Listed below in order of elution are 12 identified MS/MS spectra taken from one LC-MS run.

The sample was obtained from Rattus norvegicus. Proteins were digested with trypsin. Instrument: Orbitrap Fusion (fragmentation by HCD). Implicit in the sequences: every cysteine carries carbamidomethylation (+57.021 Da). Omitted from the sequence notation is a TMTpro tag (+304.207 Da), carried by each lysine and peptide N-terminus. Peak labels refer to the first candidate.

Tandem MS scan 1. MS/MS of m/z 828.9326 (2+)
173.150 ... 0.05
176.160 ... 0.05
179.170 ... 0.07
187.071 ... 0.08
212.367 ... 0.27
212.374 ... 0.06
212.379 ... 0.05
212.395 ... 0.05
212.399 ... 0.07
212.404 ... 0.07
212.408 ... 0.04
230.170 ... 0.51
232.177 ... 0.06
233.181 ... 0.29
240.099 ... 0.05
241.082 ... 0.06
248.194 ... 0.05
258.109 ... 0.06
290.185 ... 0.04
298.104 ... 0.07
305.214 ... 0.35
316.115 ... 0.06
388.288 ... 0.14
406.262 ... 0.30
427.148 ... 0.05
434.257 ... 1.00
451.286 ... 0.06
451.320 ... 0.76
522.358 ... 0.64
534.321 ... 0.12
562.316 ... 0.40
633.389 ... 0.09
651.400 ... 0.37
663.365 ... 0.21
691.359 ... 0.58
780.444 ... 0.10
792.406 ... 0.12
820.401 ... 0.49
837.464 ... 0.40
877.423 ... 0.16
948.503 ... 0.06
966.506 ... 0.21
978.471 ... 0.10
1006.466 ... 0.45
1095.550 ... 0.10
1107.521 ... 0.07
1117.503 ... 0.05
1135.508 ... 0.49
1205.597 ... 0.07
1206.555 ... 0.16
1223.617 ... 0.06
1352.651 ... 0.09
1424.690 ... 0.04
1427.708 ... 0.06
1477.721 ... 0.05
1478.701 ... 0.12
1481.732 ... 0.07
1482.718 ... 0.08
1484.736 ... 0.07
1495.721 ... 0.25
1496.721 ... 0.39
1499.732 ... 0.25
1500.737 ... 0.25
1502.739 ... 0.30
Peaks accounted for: 451.32 (y1 +K), 522.36 (y2 +A), 651.40 (y3 +E), 780.44 (y4 +E), 837.46 (y5 +G), 966.51 (y6 +E), 1095.55 (y7 +E), 1223.62 (y8 +Q), 434.26 (b1 +E), 562.32 (b2 +Q), 691.36 (b3 +E), 820.40 (b4 +E), 877.42 (b5 +G), 1006.47 (b6 +E), 1135.51 (b7 +E), 1206.56 (b8 +A), 633.39 (y3-H2O), 948.50 (y6-H2O), 1205.60 (y8-H2O), 1117.50 (b7-H2O), 406.26 (a1), 534.32 (a2), 663.37 (a3), 792.41 (a4), 978.47 (a6), 1107.52 (a7), 187.07 (int EG), 240.10 (int QE-H2O), 258.11 (int QE), 298.10 (int EEG-H2O), 316.12 (int EEG), 305.21 (tag ion)
Proposed sequence: EQEEGEEAK 99%

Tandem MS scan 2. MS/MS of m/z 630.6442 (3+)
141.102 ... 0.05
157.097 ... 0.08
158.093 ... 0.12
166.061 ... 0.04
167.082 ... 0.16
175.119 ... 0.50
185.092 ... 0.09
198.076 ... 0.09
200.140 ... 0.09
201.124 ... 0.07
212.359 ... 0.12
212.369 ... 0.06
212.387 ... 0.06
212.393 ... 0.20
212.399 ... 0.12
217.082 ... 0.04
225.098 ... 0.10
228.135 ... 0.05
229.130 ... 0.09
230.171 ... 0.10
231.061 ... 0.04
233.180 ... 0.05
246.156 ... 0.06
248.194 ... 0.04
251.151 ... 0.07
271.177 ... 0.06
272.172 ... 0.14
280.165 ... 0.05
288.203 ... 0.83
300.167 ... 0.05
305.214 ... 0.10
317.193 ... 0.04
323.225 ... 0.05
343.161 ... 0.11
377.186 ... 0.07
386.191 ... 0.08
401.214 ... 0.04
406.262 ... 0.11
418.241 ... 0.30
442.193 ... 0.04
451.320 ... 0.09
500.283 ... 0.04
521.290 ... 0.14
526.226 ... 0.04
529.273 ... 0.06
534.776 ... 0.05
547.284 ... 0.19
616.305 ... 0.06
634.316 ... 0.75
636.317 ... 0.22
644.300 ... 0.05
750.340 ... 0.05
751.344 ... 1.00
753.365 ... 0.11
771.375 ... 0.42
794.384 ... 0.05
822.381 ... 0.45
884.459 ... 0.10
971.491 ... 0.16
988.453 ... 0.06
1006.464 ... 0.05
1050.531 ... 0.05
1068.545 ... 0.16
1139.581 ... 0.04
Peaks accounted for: 175.12 (y1 +R), 246.16 (y2 +A), 317.19 (y3 +A), 418.24 (y4 +T), 547.28 (y5 +E), 634.32 (y6 +S), 771.38 (y7 +H), 386.19 (y7++), 884.46 (y8 +L), 971.49 (y9 +S), 1068.55 (y10 +P), 534.78 (y10++), 1139.58 (y11 +A), 406.26 (b1 +T), 521.29 (b2 +D), 636.32 (b3 +D), 751.34 (b4 +D), 822.38 (b5 +A), 1006.46 (b7 +PS), 158.09 (y1-NH3), 229.13 (y2-NH3), 300.17 (y3-NH3), 401.21 (y4-NH3), 529.27 (y5-H2O), 616.31 (y6-H2O), 753.37 (y7-H2O), 377.19 (y7-H2O++), 1050.53 (y10-H2O), 988.45 (b7-H2O), 794.38 (a5), 157.10 (int PS-CO), 167.08 (int PS-H2O), 185.09 (int PS), 201.12 (int SL), 217.08 (int SE), 225.10 (int HS), 231.06 (int DD), 251.15 (int LH), 305.21 (tag ion)
Proposed sequence: TDDDAPSLHSETAAR 99%

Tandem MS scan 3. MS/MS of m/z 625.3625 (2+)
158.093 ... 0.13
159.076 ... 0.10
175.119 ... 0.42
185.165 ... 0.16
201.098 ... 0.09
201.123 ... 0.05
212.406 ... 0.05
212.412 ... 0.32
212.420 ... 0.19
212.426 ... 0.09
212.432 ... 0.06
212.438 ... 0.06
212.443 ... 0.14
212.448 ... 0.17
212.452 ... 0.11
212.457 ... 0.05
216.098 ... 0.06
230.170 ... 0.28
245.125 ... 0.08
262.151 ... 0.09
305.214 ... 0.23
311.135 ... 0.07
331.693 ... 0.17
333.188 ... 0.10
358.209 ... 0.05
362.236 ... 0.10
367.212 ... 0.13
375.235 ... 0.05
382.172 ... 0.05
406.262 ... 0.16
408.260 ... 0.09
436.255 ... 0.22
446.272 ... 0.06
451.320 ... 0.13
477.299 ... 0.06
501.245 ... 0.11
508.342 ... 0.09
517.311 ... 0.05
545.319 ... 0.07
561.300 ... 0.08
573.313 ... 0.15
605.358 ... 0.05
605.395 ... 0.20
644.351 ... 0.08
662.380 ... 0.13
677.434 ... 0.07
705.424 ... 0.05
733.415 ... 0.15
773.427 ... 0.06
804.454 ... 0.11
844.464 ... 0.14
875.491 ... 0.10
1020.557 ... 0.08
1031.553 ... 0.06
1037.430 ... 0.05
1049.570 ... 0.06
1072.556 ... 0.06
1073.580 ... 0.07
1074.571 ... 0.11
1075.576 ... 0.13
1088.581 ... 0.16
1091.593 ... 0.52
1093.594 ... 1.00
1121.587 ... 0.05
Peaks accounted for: 175.12 (y1 +R), 262.15 (y2 +S), 375.24 (y3 +L), 446.27 (y4 +A), 517.31 (y5 +A), 773.43 (y8 +QGA), 844.46 (y9 +A), 406.26 (b1 +T), 477.30 (b2 +A), 605.36 (b3 +Q), 662.38 (b4 +G), 733.42 (b5 +A), 804.45 (b6 +A), 875.49 (b7 +A), 158.09 (y1-NH3), 245.13 (y2-NH3), 358.21 (y3-NH3), 705.42 (a5), 305.21 (tag ion)
Proposed sequence: TAQGAAALSR 99%

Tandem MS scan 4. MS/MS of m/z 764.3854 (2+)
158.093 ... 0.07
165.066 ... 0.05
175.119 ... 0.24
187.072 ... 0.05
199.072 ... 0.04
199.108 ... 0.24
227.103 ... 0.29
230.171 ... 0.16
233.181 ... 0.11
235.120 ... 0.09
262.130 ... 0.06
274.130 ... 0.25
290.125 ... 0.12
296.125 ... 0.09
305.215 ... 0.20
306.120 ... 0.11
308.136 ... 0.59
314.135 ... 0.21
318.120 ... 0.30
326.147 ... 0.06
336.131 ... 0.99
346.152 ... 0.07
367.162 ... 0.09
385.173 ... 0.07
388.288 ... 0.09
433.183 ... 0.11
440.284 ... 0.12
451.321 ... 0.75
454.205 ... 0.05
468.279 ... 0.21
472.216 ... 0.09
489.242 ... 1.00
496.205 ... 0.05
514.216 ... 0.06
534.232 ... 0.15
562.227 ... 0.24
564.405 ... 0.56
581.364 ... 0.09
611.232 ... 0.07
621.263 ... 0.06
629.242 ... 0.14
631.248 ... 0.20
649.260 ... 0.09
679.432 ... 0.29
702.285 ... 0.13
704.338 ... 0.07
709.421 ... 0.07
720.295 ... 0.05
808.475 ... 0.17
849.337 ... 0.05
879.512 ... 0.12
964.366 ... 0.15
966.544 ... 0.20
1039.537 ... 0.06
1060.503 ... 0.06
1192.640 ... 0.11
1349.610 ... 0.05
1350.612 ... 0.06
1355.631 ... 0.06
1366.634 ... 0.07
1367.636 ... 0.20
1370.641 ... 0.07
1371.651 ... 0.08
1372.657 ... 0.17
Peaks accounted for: 175.12 (y1 +R), 489.24 (y5), 1060.50 (y10), 468.28 (b1 +Y), 581.36 (b2 +L), 709.42 (b3 +Q), 1039.54 (b6 +TND), 158.09 (y1-NH3), 472.22 (y5-NH3), 440.28 (a1), 305.22 (tag ion)
Proposed sequence: YLQTNDGAGER 90%

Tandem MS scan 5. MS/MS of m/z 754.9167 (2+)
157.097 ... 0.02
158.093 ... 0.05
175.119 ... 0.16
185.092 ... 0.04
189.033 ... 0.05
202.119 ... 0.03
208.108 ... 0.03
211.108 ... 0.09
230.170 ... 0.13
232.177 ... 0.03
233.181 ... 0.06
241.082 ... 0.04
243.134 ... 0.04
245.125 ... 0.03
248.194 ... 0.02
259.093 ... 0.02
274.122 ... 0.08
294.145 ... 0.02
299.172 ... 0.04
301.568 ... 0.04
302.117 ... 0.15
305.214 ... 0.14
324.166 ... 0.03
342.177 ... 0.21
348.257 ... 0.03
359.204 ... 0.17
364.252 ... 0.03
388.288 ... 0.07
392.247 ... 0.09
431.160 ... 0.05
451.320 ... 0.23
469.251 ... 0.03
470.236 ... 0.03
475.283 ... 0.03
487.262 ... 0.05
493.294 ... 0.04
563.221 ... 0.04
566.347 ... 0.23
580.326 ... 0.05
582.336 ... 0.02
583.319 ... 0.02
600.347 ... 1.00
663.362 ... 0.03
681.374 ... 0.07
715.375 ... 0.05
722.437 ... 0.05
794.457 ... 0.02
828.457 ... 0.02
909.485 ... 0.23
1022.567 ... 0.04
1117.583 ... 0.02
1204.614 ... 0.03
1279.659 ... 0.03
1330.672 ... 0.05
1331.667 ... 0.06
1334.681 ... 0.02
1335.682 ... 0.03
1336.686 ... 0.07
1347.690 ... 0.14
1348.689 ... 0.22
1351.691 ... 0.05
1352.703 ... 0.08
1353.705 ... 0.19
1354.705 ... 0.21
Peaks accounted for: 175.12 (y1 +R), 359.20 (y3 +PS), 487.26 (y4 +Q), 600.35 (y5 +I), 715.38 (y6 +D), 828.46 (y7 +L), 1117.58 (y10 +TST), 392.25 (b1 +S), 493.29 (b2 +T), 580.33 (b3 +S), 681.37 (b4 +T), 794.46 (b5 +L), 909.49 (b6 +D), 1022.57 (b7 +I), 158.09 (y1-NH3), 245.13 (y2-NH3), 342.18 (y3-NH3), 469.25 (y4-H2O), 470.24 (y4-NH3), 582.34 (y5-H2O), 583.32 (y5-NH3), 475.28 (b2-H2O), 663.36 (b4-H2O), 364.25 (a1), 157.10 (int PS-CO), 185.09 (int PS), 305.21 (tag ion)
Proposed sequence: STSTLDIQPSR 99%

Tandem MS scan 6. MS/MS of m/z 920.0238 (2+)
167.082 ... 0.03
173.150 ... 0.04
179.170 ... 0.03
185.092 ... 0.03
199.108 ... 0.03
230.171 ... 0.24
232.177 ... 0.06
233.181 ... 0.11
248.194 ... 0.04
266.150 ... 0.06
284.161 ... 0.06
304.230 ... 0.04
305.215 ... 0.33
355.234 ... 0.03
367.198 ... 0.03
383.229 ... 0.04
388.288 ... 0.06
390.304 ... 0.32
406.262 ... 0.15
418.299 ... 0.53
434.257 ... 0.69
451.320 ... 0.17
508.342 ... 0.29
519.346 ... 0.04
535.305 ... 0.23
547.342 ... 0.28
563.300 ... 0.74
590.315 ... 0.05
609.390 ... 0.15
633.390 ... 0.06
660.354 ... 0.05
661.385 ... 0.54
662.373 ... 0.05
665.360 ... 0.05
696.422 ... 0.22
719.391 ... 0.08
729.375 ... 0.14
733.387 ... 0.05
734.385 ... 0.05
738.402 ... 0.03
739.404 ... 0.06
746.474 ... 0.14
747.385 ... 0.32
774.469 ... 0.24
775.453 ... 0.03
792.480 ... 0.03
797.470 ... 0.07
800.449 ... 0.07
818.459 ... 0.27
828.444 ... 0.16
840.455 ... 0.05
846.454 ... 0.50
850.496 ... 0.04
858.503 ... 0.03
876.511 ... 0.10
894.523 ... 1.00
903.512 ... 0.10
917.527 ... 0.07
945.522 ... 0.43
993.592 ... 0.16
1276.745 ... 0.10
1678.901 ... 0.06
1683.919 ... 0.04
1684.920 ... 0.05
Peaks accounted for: 451.32 (y1 +K), 508.34 (y2 +G), 609.39 (y3 +T), 696.42 (y4 +S), 797.47 (y5 +T), 894.52 (y6 +P), 993.59 (y7 +V), 1276.75 (y10 +PSV), 434.26 (b1 +E), 563.30 (b2 +E), 660.35 (b3 +P), 747.39 (b4 +S), 846.45 (b5 +V), 945.52 (b6 +V), 876.51 (y6-H2O), 729.38 (b4-H2O), 828.44 (b5-H2O), 406.26 (a1), 535.31 (a2), 719.39 (a4), 818.46 (a5), 917.53 (a6), 167.08 (int PS-H2O), 185.09 (int PS), 199.11 (int PT), 266.15 (int PSV-H2O), 284.16 (int PSV), 383.23 (int PSVV), 305.22 (tag ion)
Proposed sequence: EEPSVVPTSTGK 99%

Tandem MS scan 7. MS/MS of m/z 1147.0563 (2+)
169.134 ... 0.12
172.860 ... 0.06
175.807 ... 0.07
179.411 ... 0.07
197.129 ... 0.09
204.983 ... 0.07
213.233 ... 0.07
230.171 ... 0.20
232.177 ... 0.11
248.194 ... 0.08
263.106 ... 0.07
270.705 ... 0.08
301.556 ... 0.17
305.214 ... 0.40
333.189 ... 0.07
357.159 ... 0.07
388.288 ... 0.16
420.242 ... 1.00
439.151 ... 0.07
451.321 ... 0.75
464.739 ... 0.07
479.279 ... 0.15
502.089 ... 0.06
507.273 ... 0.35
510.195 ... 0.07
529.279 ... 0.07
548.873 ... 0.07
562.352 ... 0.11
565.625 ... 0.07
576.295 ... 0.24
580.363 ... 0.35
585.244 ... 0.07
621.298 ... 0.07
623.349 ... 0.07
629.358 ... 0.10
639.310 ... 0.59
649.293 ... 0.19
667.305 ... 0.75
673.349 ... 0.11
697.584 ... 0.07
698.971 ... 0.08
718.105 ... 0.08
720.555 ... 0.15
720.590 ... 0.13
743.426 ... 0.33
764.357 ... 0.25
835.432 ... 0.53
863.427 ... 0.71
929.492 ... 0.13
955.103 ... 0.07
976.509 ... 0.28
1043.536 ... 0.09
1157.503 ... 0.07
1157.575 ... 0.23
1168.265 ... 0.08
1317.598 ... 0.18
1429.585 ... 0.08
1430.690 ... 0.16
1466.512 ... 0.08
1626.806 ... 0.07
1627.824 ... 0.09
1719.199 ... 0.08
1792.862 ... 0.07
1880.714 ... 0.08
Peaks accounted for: 451.32 (y1 +K), 580.36 (y2 +E), 743.43 (y3 +Y), 929.49 (y5 +GE), 1043.54 (y6 +N), 1157.58 (y8 +GG), 1317.60 (y9 +C), 1430.69 (y10 +L), 1626.81 (y12 +PV), 420.24 (b1 +D), 507.27 (b2 +S), 667.31 (b3 +C), 764.36 (b4 +P), 863.43 (b5 +V), 976.51 (b6 +L), 562.35 (y2-H2O), 649.29 (b3-H2O), 479.28 (a2), 639.31 (a3), 835.43 (a5), 169.13 (int PV-CO), 197.13 (int PV), 357.16 (int CPV), 305.21 (tag ion)
Proposed sequence: DSCPVLCGGNGEYEK 99%

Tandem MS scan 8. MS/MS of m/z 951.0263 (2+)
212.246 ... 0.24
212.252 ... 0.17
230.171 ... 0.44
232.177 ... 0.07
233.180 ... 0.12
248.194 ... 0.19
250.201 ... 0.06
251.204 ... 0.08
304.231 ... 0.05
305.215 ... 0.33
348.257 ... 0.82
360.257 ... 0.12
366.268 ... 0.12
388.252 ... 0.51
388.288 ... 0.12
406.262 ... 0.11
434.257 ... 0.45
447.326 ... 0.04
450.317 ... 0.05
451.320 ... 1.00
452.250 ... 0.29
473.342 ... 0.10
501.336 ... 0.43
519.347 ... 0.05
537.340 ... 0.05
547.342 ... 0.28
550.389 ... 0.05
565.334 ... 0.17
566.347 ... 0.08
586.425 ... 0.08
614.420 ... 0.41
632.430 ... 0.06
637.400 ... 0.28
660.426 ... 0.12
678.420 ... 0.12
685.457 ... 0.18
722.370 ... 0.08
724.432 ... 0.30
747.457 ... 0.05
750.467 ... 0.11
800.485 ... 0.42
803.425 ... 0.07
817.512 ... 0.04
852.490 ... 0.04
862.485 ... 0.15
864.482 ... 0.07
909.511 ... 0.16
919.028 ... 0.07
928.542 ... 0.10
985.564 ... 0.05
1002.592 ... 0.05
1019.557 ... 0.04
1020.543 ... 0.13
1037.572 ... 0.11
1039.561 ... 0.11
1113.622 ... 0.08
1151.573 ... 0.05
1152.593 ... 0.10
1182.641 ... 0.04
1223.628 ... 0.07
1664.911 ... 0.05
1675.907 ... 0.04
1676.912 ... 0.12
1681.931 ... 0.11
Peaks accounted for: 451.32 (y1 +K), 637.40 (y2 +W), 724.43 (y3 +S), 852.49 (y4 +Q), 909.51 (y5 +G), 1037.57 (y6 +Q), 1152.59 (y7 +D), 1223.63 (y8 +A), 452.25 (b1 +M[Oxidation]), 565.33 (b2 +L), 678.42 (b3 +L), 864.48 (b5 +AD), 1019.56 (y6-H2O), 1020.54 (y6-NH3), 501.34 (b2-CH4SO), 614.42 (b3-CH4SO), 685.46 (b4-CH4SO), 800.49 (b5-CH4SO), 928.54 (b6-CH4SO), 985.56 (b7-CH4SO), 1113.62 (b8-CH4SO), 537.34 (a2), 919.03 (p-CH4SO++), 305.22 (tag ion)
Proposed sequence: M[Oxidation]LLADQGQSWK 99%

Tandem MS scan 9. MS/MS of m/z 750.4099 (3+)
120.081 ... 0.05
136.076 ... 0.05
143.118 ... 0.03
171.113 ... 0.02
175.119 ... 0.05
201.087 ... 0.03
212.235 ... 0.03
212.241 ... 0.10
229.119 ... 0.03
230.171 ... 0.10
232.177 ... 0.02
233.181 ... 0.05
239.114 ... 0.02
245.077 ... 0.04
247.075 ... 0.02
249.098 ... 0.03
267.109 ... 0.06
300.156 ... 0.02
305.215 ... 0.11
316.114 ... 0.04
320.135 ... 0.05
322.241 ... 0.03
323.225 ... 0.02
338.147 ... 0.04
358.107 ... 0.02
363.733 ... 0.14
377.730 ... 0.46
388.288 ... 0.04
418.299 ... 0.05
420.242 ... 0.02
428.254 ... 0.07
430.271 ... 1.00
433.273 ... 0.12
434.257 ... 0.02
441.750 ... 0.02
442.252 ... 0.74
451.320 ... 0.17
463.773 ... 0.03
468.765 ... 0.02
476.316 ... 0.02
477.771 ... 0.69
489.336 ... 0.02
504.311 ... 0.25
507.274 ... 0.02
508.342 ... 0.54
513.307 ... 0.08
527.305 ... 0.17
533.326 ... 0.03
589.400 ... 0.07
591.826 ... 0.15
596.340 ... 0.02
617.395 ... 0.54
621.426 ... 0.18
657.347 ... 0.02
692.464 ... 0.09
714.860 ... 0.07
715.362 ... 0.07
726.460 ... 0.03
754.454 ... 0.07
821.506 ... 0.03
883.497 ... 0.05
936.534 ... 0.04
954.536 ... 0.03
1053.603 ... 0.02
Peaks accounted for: 451.32 (y1 +K), 508.34 (y2 +G), 621.43 (y3 +I), 692.46 (y4 +A), 821.51 (y5 +E), 936.53 (y6 +D), 468.77 (y6++), 433.27 (b1 +Q), 504.31 (b2 +A), 617.40 (b3 +L), 754.45 (b4 +H), 377.73 (b4++), 883.50 (b5 +E), 442.25 (b5++), 954.54 (b6 +A), 477.77 (b6++), 1053.60 (b7 +V), 527.31 (b7++), 591.83 (b8++ +E), 657.35 (b9++ +M), 714.86 (b10++ +D), 476.32 (a2), 589.40 (a3), 726.46 (a4), 143.12 (int AV-CO), 171.11 (int AV), 201.09 (int EA), 229.12 (int VE), 239.11 (int HE-CO), 245.08 (int DE), 247.08 (int MD), 249.10 (int HE-H2O), 267.11 (int HE), 300.16 (int EAV), 316.11 (int DEA), 320.14 (int HEA-H2O), 338.15 (int HEA), 305.22 (tag ion), 715.36 (b10++ isotope)
Proposed sequence: QALHEAVEMDEAIGK 99%

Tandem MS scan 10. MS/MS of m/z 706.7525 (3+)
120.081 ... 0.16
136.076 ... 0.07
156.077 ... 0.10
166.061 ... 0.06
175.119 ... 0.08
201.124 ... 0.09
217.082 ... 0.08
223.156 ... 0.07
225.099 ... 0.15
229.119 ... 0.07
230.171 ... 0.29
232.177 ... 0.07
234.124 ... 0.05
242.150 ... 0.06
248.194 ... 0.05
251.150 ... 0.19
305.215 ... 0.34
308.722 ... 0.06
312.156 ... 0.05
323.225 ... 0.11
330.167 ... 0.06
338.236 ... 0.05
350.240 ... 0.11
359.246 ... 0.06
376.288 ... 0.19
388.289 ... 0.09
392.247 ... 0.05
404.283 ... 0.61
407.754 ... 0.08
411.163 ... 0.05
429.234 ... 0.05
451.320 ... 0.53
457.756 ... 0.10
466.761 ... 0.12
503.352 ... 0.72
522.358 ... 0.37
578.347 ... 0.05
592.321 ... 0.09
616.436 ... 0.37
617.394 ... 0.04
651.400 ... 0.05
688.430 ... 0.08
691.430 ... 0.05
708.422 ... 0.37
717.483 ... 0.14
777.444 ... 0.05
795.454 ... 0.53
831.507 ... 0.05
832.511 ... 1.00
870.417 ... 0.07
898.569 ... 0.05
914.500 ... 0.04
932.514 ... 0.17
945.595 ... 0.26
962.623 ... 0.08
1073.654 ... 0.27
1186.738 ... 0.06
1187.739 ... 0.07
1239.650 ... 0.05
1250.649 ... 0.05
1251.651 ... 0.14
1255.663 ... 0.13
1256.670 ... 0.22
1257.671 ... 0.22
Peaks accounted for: 451.32 (y1 +K), 522.36 (y2 +A), 651.40 (y3 +E), 708.42 (y4 +G), 795.45 (y5 +S), 932.51 (y6 +H), 466.76 (y6++), 404.28 (b1 +V), 503.35 (b2 +V), 616.44 (b3 +L), 717.48 (b4 +T), 832.51 (b5 +D), 945.60 (b6 +L), 1073.65 (b7 +Q), 1186.74 (b8 +L), 777.44 (y5-H2O), 914.50 (y6-H2O), 457.76 (y6-H2O++), 376.29 (a1), 201.12 (int DL-CO), 217.08 (int TD), 223.16 (int LH-CO), 225.10 (int HS), 229.12 (int DL), 242.15 (int LQ), 251.15 (int LH), 312.16 (int LTD-H2O), 330.17 (int LTD), 411.16 (int HSGE), 429.23 (int VLTD), 305.22 (tag ion), 1187.74 (b8 isotope)
Proposed sequence: VVLTDLQLHSGEAK 99%

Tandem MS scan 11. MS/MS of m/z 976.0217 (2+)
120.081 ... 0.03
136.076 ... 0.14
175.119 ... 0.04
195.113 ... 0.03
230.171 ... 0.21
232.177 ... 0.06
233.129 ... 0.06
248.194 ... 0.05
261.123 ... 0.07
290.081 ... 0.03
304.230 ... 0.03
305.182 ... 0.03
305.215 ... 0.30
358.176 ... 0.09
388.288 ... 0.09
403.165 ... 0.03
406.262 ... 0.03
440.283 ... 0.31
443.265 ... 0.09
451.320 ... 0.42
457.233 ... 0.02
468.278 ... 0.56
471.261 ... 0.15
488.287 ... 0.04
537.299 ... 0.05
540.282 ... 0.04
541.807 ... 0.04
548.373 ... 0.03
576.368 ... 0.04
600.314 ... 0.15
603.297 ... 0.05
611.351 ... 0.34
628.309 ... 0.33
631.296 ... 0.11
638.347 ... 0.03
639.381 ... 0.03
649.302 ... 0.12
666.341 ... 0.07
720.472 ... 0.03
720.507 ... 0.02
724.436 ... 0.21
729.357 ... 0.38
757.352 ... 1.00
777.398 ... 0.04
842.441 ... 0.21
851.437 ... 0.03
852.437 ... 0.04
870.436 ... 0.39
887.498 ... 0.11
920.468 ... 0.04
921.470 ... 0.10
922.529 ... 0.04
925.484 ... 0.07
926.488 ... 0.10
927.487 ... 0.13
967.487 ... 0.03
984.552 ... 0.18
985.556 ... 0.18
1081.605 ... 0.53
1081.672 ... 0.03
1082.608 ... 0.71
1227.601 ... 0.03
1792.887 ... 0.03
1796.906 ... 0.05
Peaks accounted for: 451.32 (y1 +K), 611.35 (y2 +C), 724.44 (y3 +L), 887.50 (y4 +Y), 984.55 (y5 +P), 1081.61 (y6 +P), 468.28 (b1 +Y), 628.31 (b2 +C), 757.35 (b3 +E), 870.44 (b4 +L), 967.49 (b5 +P), 1227.60 (b7 +PY), 440.28 (a1), 600.31 (a2), 729.36 (a3), 842.44 (a4), 195.11 (int PP), 233.13 (int PY-CO), 261.12 (int PY), 290.08 (int CE), 358.18 (int PPY), 403.17 (int CEL), 471.26 (int LPPY), 631.30 (int PPYLC), 136.08 (imm Y), 305.22 (tag ion), 985.56 (y5 isotope), 1082.61 (y6 isotope)
Proposed sequence: YCELPPYLCK 99%

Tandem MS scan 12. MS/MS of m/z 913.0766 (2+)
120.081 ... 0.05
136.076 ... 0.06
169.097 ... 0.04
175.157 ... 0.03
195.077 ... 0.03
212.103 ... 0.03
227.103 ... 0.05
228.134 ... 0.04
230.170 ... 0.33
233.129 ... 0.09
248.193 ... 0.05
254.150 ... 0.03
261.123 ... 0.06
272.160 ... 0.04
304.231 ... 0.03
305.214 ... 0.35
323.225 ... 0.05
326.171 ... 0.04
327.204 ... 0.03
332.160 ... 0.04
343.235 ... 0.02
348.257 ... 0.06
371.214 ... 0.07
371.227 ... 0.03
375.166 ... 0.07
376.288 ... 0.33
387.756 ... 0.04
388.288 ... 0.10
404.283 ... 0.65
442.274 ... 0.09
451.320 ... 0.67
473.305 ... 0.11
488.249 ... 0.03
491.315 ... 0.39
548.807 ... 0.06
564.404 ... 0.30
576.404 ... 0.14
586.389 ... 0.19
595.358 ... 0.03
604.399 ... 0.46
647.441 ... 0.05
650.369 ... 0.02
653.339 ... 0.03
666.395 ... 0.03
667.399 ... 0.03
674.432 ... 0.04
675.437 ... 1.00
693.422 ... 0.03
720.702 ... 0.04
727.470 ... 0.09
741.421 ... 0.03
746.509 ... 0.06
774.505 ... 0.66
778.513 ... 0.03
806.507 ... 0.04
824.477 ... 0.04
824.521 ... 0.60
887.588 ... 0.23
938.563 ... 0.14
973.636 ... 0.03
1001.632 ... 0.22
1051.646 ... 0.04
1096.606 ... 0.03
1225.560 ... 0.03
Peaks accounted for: 451.32 (y1 +K), 564.40 (y2 +I), 727.47 (y3 +Y), 824.52 (y4 +P), 938.56 (y5 +N), 1051.65 (y6 +L), 404.28 (b1 +V), 491.32 (b2 +S), 604.40 (b3 +L), 675.44 (b4 +A), 774.51 (b5 +V), 887.59 (b6 +L), 1001.63 (b7 +N), 806.51 (y4-H2O), 473.31 (b2-H2O), 586.39 (b3-H2O), 376.29 (a1), 576.40 (a3), 647.44 (a4), 746.51 (a5), 973.64 (a7), 212.10 (int NP), 228.13 (int LN), 233.13 (int PY-CO), 254.15 (int SLA-H2O), 261.12 (int PY), 272.16 (int SLA), 327.20 (int VLN), 371.23 (int SLAV), 375.17 (int NPY), 488.25 (int LNPY), 136.08 (imm Y), 305.21 (tag ion)
Proposed sequence: VSLAVLNPYIK 99%